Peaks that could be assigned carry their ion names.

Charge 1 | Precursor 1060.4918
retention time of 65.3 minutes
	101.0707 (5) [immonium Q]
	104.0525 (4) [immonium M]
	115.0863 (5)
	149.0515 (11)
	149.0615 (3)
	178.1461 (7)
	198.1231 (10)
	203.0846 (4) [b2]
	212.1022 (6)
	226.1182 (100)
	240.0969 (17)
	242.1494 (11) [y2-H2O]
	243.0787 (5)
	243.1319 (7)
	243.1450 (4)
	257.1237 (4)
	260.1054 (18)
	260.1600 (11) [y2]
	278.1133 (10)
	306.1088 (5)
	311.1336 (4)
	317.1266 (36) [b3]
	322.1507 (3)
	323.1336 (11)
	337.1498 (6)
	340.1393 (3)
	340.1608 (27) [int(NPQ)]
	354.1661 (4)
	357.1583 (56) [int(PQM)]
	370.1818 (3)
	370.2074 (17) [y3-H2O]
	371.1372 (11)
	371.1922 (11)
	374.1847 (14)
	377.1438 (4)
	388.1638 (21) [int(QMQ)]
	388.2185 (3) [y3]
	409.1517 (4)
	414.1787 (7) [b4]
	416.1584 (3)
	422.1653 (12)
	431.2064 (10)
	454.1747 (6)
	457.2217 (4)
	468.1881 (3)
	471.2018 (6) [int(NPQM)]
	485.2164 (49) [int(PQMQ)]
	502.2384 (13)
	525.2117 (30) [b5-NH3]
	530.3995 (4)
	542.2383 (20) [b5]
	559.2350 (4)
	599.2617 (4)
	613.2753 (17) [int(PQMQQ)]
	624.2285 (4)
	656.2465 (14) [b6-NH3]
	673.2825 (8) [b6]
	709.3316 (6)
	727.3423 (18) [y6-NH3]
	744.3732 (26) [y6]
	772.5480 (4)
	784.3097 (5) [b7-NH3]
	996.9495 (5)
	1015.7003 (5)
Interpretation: MANPQMQQL
Confidence in the match: near certain
Modifications: none
Chemical formula: C43H73N13O14S2
Calculated monoisotopic mass: 1059.4841 Da
Residues the ladder does not order: M1-A2, Q8-L9

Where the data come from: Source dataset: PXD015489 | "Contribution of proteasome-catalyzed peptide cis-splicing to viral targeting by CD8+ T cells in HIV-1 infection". Taxon: Homo sapiens. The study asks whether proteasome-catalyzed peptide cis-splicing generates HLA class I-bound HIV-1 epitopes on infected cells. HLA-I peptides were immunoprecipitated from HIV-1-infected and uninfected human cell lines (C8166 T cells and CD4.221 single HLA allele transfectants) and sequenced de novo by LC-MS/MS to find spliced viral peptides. Recorded for this sample: strain: CD4.221 HLA-C*03:03 transfectant; material: B cell line cells; treatment: HIV-1 NL4-3 infection; extract: HLA class I-bound peptides (W6/32 immunoprecipitation). The peptides were not produced by a protease digestion step. Instrument | Orbitrap Fusion Lumos.